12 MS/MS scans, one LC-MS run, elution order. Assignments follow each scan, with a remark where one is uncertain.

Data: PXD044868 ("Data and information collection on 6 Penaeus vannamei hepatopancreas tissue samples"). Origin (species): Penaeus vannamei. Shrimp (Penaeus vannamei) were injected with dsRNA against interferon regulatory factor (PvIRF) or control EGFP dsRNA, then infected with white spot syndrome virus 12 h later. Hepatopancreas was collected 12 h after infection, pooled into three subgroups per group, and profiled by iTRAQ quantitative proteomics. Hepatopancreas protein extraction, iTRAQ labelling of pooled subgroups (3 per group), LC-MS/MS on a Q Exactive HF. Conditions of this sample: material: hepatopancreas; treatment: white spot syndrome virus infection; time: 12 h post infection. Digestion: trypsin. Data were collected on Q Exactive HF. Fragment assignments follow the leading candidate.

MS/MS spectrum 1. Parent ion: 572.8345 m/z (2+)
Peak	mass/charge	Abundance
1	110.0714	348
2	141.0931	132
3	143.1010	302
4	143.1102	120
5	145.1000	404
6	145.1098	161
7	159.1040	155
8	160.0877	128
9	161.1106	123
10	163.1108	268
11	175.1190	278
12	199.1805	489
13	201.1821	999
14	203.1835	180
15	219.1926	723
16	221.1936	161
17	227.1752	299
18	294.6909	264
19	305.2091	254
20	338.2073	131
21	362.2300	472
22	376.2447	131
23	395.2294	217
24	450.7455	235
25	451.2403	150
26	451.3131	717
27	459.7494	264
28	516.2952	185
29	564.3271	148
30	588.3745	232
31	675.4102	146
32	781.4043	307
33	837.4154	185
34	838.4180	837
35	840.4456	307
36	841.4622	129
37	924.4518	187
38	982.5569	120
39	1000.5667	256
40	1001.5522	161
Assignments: -
Candidate: no peptide assigned
Measured neutral mass: 1143.654 Da

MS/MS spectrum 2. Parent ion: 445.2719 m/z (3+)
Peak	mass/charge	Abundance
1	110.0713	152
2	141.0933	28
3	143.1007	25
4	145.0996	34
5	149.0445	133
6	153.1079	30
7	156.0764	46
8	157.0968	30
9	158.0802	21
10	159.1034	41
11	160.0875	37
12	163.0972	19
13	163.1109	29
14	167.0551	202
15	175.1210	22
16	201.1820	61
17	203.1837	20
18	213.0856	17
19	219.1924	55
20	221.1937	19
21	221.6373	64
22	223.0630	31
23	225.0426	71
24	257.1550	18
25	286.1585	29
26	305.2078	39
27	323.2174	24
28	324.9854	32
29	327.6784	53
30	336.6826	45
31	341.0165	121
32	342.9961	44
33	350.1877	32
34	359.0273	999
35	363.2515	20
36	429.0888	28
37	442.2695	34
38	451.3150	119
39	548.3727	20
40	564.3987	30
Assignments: {"y1": 451.3150, "b1": 442.2695, "b1^2+": 221.6373, "b2^2+": 257.1550, "b4^2+": 350.1877, "immonium H": 110.0713, "whole tag": 305.2078}
Candidate: [iTRAQ8plex]-HAADLAK[iTRAQ8plex]
Chance of being right: 35%
Measured neutral mass: 1332.794 Da

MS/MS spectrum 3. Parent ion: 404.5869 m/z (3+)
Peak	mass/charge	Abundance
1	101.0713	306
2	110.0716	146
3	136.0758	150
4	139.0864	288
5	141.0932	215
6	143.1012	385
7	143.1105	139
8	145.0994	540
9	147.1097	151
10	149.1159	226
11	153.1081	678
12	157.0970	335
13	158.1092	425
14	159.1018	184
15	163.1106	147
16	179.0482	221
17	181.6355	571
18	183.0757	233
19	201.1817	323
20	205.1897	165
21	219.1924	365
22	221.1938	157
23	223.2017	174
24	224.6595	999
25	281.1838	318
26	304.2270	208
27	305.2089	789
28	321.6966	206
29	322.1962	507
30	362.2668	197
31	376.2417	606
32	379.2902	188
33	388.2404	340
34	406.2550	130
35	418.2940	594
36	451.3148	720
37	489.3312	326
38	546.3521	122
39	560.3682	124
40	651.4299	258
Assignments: {"y1": 451.3148, "b1": 418.2940, "b2": 489.3312, "b3": 546.3521}
Candidate: [iTRAQ8plex]-LAGASGK[iTRAQ8plex]
Chance of being right: 35%
Measured neutral mass: 1210.739 Da

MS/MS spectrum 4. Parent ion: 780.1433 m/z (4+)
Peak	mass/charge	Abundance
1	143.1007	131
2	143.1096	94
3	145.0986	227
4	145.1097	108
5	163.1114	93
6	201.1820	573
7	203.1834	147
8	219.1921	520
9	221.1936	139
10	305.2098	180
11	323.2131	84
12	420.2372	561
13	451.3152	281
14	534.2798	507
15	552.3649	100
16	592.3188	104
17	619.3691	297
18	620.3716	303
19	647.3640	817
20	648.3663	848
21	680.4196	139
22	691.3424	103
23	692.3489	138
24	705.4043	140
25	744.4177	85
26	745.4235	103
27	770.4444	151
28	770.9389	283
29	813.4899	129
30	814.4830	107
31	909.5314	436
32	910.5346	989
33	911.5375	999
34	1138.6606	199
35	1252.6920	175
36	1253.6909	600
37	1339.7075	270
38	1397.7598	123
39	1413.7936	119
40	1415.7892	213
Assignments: -
Candidate: unassigned
Measured neutral mass: 3116.544 Da

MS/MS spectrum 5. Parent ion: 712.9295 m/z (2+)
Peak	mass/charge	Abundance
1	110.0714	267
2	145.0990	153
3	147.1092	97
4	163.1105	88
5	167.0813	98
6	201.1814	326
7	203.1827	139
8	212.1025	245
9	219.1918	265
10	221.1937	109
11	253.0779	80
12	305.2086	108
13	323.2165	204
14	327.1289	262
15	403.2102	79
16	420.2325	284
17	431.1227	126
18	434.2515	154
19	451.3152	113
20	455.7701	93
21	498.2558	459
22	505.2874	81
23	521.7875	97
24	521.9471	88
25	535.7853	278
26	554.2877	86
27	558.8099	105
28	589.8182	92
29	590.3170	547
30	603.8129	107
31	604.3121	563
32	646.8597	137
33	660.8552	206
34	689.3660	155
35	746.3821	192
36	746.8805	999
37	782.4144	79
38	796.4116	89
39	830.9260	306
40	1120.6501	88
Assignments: {"y1": 451.3152, "b1": 434.2515, "b2": 505.2874}
Candidate: [iTRAQ8plex]-EAVEALGK[iTRAQ8plex]
Chance of being right: 30%
Measured neutral mass: 1423.844 Da

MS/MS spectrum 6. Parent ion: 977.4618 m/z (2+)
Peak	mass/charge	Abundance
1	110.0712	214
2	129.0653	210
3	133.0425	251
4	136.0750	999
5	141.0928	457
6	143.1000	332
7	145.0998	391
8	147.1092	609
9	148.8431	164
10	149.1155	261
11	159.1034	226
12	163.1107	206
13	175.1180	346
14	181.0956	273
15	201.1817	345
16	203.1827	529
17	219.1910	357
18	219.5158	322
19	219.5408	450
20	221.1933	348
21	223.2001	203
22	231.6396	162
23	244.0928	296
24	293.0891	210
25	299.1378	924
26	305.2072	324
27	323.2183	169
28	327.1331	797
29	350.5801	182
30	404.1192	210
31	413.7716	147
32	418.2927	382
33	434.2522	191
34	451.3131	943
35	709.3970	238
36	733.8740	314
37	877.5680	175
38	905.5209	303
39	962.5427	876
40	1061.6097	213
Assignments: -
Candidate: not identified
Measured neutral mass: 1952.909 Da

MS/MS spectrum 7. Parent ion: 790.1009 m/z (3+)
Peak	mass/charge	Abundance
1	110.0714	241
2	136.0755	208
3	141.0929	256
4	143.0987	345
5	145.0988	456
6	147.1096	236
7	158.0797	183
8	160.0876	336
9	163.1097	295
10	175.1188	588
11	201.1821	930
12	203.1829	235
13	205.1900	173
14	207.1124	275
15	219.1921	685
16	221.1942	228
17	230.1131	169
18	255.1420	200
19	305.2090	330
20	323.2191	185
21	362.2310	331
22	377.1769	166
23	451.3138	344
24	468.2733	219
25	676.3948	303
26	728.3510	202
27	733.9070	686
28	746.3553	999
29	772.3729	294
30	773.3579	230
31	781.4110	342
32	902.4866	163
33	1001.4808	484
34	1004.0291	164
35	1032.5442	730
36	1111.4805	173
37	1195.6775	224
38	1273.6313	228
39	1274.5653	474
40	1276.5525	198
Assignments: {"y1": 175.1188, "y12": 1195.6775, "y13^2+": 676.3948, "y14^2+": 733.9070, "y20^2+": 1004.0291, "b1": 362.2310, "b7": 902.4866, "y2-NH3": 255.1420}
Candidate: [iTRAQ8plex]-GPSAGLDDRPAVGSSVLNVPR
Chance of being right: 90%
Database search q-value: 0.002
Measured neutral mass: 2367.281 Da

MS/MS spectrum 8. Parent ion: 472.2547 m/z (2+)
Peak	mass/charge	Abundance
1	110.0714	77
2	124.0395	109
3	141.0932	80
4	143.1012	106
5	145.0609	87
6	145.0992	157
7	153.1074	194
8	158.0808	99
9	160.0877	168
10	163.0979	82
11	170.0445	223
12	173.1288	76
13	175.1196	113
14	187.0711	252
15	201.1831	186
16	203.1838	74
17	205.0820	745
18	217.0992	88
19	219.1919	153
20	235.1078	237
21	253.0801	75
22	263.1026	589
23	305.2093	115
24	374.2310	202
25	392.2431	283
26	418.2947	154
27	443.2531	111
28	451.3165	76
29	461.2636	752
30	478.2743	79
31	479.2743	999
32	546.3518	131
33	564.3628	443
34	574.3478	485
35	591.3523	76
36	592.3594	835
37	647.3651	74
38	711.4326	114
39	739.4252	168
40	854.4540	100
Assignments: -
Candidate: no reliable match
Measured neutral mass: 942.495 Da

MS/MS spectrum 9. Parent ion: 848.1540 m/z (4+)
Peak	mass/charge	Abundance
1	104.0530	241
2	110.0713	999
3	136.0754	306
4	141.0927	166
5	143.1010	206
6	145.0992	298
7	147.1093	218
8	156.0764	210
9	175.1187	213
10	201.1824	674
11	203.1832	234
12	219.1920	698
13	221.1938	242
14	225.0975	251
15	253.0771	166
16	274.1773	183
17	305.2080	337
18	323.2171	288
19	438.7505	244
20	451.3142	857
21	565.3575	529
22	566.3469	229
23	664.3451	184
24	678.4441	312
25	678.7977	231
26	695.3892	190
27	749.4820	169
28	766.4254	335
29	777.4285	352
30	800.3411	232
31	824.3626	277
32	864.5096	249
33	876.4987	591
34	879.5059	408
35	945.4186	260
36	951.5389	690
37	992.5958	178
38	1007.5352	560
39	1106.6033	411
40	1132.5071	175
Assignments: {"y1": 451.3142, "y2": 566.3469, "y3": 695.3892, "y4": 766.4254, "y5": 879.5059, "y6": 992.5958, "b7": 1132.5071, "b9^2+": 678.7977, "b11^2+": 824.3626, "b13^2+": 945.4186, "immonium H": 110.0713, "immonium Y": 136.0754}
Candidate: [iTRAQ8plex]-TFDSFDDSHYQIEPC[Carbamidomethyl]NHILAEDK[iTRAQ8plex]
Chance of being right: 90%
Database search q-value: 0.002
Measured neutral mass: 3388.587 Da

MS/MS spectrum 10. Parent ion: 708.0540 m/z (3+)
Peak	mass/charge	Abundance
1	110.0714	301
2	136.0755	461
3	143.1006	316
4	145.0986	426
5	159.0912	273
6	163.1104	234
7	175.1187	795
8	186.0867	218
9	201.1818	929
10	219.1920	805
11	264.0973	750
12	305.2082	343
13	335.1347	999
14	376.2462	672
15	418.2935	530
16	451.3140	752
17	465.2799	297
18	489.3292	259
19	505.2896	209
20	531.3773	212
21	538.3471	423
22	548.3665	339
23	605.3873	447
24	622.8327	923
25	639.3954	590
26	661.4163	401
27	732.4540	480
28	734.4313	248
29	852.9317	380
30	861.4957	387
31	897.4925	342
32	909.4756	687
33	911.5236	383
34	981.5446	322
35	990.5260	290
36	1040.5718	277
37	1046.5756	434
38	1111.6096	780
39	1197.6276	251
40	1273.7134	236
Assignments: {"y1": 175.1187, "y8^2+": 465.2799, "y11^2+": 622.8327, "y15^2+": 852.9317, "b1": 418.2935, "b2": 531.3773}
Candidate: [iTRAQ8plex]-LLMTDGEELRGETVVR
Chance of being right: 85%
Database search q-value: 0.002
Measured neutral mass: 2121.140 Da

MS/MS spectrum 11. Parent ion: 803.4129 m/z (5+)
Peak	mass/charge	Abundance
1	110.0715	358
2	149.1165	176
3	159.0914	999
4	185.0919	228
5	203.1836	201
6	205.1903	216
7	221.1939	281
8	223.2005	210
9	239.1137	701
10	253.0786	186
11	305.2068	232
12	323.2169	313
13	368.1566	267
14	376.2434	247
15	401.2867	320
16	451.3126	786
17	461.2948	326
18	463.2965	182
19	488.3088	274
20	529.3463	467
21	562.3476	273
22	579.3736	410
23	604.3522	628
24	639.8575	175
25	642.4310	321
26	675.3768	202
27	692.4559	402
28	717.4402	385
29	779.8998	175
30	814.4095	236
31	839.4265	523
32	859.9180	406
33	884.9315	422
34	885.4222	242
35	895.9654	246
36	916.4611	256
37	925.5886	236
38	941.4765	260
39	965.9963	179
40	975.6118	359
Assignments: -
Candidate: unassigned
Measured neutral mass: 4012.028 Da

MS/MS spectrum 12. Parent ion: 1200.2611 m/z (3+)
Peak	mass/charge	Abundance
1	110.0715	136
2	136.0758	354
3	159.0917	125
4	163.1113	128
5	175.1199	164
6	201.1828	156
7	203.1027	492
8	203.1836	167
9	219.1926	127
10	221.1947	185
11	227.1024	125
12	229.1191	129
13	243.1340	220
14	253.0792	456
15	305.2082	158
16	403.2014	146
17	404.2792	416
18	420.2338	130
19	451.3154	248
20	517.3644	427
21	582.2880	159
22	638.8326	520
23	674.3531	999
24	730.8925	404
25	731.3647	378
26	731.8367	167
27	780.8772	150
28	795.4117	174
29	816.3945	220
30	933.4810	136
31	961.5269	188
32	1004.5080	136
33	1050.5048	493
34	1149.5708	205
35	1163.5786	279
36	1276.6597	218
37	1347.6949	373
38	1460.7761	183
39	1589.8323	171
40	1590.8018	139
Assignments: {"y1": 175.1199, "y9": 1050.5048, "y10": 1149.5708, "b1": 404.2792, "b2": 517.3644}
Candidate: [iTRAQ8plex]-VIPEDLSNVEFETSEEVEVVPTFDNMGLR
Chance of being right: 60%
Measured neutral mass: 3597.761 Da